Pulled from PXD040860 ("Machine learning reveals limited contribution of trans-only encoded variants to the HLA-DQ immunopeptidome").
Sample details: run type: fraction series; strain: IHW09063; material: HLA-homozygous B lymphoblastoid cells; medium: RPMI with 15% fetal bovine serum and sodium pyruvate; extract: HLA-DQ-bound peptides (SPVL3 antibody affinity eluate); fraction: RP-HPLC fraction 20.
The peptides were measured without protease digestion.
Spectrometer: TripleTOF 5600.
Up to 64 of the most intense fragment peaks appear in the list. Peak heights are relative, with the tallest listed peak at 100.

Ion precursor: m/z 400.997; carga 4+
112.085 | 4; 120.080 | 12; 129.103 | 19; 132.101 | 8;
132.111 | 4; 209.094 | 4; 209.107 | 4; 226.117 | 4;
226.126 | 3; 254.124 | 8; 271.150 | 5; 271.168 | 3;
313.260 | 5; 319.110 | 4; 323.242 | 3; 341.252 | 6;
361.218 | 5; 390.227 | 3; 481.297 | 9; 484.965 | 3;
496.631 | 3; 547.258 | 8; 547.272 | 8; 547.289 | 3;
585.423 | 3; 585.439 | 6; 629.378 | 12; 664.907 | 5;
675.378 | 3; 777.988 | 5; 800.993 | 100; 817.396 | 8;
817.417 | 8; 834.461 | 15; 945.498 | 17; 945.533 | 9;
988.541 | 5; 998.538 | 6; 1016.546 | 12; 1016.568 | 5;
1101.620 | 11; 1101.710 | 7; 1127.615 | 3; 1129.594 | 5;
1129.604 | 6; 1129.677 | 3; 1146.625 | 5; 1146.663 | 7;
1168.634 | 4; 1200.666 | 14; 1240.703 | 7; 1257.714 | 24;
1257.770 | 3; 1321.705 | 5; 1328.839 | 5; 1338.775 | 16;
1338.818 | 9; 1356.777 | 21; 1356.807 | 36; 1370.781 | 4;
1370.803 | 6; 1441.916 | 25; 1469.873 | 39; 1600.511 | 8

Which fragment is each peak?
132.101: y1 +I, 585.439: y5, 271.150: b2 +RN, 547.258: b4 +FE, 817.396: b6 +RN, 945.498: b7 +K, 1016.546: b8 +A, 1129.604: b9 +I, 1257.714: b10 +K, 629.378: b10(2+), 1356.777: b11 +V, 1469.873: b12 +I, 254.124: b2-NH3, 998.538: b8-H2O, 1240.703: b10-NH3, 1338.775: b11-H2O, 390.227: a3, 988.541: a8, 1101.620: a9, 800.993: p(2+), 341.252: internal IKV, 112.085: Imm-R-NH3, 120.080: Imm-F

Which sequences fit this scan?
RNFERNKAIKVII
Probability: 0.99

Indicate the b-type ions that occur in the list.
b2, b4, b6, b7, b8, b9, b10, b11 and b12.